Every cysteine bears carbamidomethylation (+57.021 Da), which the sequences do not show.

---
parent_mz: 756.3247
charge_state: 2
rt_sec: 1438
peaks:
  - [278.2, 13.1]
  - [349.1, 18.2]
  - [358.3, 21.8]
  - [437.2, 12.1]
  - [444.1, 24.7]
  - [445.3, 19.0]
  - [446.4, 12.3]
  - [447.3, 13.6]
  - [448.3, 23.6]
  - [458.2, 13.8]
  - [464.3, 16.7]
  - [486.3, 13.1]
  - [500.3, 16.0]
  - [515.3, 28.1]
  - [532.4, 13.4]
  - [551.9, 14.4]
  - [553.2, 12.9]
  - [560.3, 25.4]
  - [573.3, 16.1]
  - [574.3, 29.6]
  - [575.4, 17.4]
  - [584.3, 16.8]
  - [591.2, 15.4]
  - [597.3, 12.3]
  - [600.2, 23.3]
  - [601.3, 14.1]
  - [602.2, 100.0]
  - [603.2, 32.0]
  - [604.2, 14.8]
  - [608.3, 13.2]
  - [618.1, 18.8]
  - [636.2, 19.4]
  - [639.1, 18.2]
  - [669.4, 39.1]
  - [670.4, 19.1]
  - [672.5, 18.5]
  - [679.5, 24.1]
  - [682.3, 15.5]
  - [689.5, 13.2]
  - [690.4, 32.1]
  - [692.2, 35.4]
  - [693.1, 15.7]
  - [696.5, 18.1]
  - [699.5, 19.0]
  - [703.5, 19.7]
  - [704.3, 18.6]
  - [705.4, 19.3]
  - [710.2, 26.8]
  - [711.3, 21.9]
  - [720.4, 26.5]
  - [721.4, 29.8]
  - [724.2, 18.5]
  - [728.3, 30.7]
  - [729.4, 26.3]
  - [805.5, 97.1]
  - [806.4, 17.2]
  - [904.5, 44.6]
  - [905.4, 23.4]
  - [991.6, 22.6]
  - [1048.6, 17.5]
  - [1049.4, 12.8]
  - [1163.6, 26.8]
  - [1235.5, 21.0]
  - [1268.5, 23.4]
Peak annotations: 358.3: y3, 574.3: y5, 805.5: y7, 904.5: y8, 991.6: y9, 1048.6: y10, 1163.6: y11, 618.1: y12(2+), 278.2: b2, 349.1: b3, 464.3: b4, 608.3: b6, 1268.5: b12, 447.3: b4-17, 591.2: b6-17, 806.4: y7+i, 905.4: y8+i, 1049.4: y10+i
Putative peptide: YNADGSVACESNPK (99%)
Modifications: only the fixed ones
Molecular formula: C61H94N18O25S
Calculated mass: 1510.6358 Da
Share of listed intensity explained: 30%
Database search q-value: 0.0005

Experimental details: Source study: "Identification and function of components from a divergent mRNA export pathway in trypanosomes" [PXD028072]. The sample derives from Trypanosoma cruzi Dm28c. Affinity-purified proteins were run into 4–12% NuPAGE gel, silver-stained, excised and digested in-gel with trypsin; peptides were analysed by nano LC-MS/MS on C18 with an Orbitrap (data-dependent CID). Experimental condition: strain: Dm28c; treatment: pull-down bait TceIF4AIII. Digested with trypsin. The instrument used was LTQ Orbitrap XL ETD. Low-resolution MS/MS; allow 0.5 m/z on fragment masses.